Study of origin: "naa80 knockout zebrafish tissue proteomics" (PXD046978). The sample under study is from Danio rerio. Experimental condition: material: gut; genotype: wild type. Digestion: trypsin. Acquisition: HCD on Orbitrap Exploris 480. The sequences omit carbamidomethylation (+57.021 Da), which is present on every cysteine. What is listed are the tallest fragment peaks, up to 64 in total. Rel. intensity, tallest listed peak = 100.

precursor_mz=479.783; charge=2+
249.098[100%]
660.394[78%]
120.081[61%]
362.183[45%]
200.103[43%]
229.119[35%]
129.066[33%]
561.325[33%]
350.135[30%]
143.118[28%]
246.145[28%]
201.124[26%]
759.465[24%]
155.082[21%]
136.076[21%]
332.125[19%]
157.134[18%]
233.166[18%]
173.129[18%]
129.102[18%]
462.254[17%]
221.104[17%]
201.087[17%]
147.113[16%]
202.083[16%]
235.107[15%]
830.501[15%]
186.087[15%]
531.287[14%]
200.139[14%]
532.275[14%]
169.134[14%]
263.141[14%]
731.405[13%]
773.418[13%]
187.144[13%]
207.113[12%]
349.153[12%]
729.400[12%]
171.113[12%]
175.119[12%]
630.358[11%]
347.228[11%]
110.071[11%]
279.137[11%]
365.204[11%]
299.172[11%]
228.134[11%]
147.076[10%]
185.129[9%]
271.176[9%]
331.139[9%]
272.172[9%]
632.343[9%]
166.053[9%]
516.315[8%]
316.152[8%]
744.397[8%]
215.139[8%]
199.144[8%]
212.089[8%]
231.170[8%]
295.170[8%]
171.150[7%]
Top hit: GAAVVVDSIK
Confidence: almost certain, 99%
Alternative assignments: none close
Molecular formula: C42H75N11O14
Calculated monoisotopic mass: 957.5495 Da
Bond coverage: 7 of 9
Residues the ladder does not order: G1-A2, S8-I9
Interpreted peaks:
m/z 660.394: y6
m/z 200.103: b3
m/z 129.066: b2
m/z 561.325: y5
m/z 759.465: y7
m/z 129.102: y1-H2O
m/z 462.254: y4
m/z 147.113: y1
m/z 830.501: y8
m/z 347.228: y3
m/z 299.172: b4
m/z 271.176: a4
m/z 316.152: DSI internal